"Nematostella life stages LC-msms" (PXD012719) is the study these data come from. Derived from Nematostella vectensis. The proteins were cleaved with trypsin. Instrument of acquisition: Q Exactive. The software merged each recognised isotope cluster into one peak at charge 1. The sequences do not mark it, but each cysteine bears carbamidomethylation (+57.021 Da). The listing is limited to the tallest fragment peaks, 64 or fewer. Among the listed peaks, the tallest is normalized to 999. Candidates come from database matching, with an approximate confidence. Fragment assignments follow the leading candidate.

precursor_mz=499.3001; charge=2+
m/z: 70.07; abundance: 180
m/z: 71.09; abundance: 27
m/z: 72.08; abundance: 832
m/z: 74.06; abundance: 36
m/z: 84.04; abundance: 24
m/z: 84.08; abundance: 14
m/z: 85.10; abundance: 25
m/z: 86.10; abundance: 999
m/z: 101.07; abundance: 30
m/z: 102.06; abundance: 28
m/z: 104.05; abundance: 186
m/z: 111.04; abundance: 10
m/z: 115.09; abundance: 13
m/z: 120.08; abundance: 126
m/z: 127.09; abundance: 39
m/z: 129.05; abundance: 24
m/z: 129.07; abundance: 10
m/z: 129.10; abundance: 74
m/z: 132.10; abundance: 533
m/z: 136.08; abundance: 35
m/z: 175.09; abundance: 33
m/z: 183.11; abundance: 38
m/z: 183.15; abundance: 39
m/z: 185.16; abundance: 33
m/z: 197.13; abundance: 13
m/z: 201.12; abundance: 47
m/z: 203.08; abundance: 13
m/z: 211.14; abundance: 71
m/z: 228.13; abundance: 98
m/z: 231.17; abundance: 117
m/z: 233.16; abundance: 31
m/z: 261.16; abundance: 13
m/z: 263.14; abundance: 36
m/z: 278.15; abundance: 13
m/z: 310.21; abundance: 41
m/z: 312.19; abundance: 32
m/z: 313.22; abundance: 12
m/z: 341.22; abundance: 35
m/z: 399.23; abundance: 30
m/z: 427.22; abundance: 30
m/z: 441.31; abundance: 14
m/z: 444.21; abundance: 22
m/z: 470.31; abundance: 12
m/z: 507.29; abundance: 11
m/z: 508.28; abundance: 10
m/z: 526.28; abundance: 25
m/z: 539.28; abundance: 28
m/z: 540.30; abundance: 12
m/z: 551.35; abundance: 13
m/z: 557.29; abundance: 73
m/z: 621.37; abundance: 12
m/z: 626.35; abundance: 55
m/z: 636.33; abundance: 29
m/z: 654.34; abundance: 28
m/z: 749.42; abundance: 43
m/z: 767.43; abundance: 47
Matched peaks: 132.10 is y1 +I, 231.17 is y2 +V, 441.31 is y4 +PL, 129.07 is b2 +AG, 228.13 is b3 +V, 341.22 is b4 +I, 557.29 is b6 +DT, 654.34 is b7 +P, 767.43 is b8 +L, 539.28 is b6-H2O, 636.33 is b7-H2O, 749.42 is b8-H2O, 101.07 is a2, 313.22 is a4, 626.35 is a7, 183.15 is internal PL-CO, 211.14 is internal PL, 310.21 is internal PLV, 312.19 is internal TPL, 427.22 is internal IDTP, 70.07 is imm P, 72.08 is imm V, 74.06 is imm T, 86.10 is imm L/I
Potential peptides: {"AGVIDTPLVI": "near certain"}
Monoisotopic mass: 996.5855 Da
Mass error: +0.1 ppm
Bonds covered: 7 of 9
Species: Nematostella vectensis
Observed mass: 996.586 Da